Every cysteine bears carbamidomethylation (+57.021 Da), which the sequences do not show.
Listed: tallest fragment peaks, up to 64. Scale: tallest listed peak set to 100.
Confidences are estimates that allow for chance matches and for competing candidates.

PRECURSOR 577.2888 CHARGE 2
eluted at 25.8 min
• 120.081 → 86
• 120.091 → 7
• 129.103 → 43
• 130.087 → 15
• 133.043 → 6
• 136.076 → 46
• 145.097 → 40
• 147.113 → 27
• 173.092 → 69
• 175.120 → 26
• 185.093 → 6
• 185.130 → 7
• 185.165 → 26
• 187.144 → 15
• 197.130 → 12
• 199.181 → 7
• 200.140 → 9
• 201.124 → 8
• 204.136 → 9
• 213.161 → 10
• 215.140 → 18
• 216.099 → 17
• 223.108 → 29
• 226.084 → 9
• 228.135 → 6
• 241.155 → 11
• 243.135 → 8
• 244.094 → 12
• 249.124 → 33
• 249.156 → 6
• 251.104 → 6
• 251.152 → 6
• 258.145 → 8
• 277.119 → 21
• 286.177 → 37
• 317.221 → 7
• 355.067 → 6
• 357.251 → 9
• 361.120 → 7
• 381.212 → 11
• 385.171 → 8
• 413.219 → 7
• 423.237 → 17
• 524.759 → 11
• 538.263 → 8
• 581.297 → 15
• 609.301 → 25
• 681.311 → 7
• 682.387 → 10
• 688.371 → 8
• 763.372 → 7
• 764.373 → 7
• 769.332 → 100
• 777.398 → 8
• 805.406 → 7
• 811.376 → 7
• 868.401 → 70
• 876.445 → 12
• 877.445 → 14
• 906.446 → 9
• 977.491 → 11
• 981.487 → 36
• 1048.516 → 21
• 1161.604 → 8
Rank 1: TALVCADTFR
Estimated confidence: near certain, 99%
Modifications: only the fixed ones
Theoretical neutral mass: 1152.5597 Da
Share of listed intensity explained: 52%
Backbone bonds with an ion: 7 of 9
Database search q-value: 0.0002
Fragment annotation: 120.081 imm F, 133.043 imm C(cam), 145.097 a2, 173.092 b2, 175.120 y1, 185.130 int(AL), 185.165 int(LV-CO), 213.161 int(LV), 249.124 int(TF), 286.177 b3, 385.171 y6 2+, 423.237 y3, 538.263 y4, 609.301 y5, 769.332 y6, 868.401 y7, 981.487 y8
Looks chimeric with: NELTLLAAEHNIHEK [z=3] - 147.113 y1, 244.094 b2, 413.219 y3, 777.398 y6, 906.446 y7, 1048.516 y9, 1161.604 y10

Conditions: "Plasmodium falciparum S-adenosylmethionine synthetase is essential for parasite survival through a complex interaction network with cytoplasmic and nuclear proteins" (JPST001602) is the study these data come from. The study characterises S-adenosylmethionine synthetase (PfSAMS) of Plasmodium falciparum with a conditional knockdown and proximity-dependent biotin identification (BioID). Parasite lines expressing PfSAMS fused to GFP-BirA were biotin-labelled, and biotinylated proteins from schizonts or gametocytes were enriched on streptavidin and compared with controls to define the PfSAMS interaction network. Conditions of this sample: organism: Plasmodium falciparum; strain: NF54; extract: streptavidin pull-down of biotinylated proteins; method: nanoLC-MS/MS Orbitrap Exploris 480 DDA positive mode. Digest: trypsin. Frag. method: HCD.